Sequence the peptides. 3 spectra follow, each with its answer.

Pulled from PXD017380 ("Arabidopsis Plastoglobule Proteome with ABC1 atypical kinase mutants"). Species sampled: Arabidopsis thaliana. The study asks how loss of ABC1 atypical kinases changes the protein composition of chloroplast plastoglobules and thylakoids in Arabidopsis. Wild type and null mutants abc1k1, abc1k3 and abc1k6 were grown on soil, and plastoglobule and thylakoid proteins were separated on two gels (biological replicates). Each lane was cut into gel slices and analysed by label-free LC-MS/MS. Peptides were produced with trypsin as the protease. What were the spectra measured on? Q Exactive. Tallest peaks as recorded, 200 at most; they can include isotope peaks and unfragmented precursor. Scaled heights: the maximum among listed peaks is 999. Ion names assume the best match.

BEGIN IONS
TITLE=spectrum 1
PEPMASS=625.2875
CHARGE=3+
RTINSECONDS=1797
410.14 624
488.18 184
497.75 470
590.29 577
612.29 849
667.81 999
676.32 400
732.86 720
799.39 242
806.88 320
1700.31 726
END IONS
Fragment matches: 590.29 y7; 497.75 y10²⁺; 612.29 y13²⁺; 676.32 y14²⁺; 732.86 y15²⁺; 410.14 b3; 667.81 y14-NH3²⁺
Leading candidate: DFM[+15.9949]IQGGDFEKGNGTGGK - good
Precursor error: +5.0 ppm; Source protein: Photosynthetic NDH subunit of lumenal location 5, chloroplastic (PNSL5, Q9ASS6); Protein positions: 148-165; Taxon: Arabidopsis thaliana

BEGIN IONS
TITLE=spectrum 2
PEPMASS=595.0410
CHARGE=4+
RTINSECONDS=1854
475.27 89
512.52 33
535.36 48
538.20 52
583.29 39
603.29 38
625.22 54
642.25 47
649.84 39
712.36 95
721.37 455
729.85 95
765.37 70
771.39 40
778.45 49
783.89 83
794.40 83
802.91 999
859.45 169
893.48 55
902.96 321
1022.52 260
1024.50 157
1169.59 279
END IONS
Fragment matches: 535.36 y4; 778.45 y6; 893.48 y7; 1022.52 y8; 1169.59 y9; 721.37 y12²⁺; 802.91 y13²⁺; 859.45 y14²⁺; 902.96 y15²⁺; 1024.50 y18²⁺; 794.40 y13-NH3²⁺; 642.25 b8-H2O
Leading candidate: GNGTGGESIYGSKFEDENFKLK - good
Precursor error: +4.8 ppm; Source protein: Peptidyl-prolyl cis-trans isomerase CYP19-3 (CYP19-3, Q38867); Protein positions: 77-98; Taxon: Arabidopsis thaliana

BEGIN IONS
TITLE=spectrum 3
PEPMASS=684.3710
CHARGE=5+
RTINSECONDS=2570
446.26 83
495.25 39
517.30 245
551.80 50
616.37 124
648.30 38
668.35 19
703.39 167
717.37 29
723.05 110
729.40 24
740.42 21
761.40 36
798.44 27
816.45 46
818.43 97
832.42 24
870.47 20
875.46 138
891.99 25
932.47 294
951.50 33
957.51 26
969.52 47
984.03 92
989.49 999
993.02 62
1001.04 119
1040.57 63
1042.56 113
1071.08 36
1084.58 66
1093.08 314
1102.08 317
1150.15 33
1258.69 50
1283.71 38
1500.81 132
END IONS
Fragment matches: 446.26 y4; 517.30 y5; 616.37 y6; 703.39 y7; 818.43 y8; 875.46 y9; 932.47 y10; 989.49 y11; 495.25 y11²⁺; 551.80 y12²⁺; 648.30 b7; 761.40 b8; 832.42 b9; 1258.69 b13; 1500.81 b15; 951.50 b19²⁺; 1001.04 b20²⁺; 1102.08 b22²⁺; 1084.58 y12-H2O; 1042.56 b21-H2O²⁺; 1093.08 b22-H2O²⁺
Leading candidate: FAAGTEAIANKLAELSEKGVTTIIGGGDSVAAVEK - good
Precursor error: +4.3 ppm; Source protein: Phosphoglycerate kinase 1, chloroplastic (PGK1, Q9LD57); Protein positions: 407-441; Taxon: Arabidopsis thaliana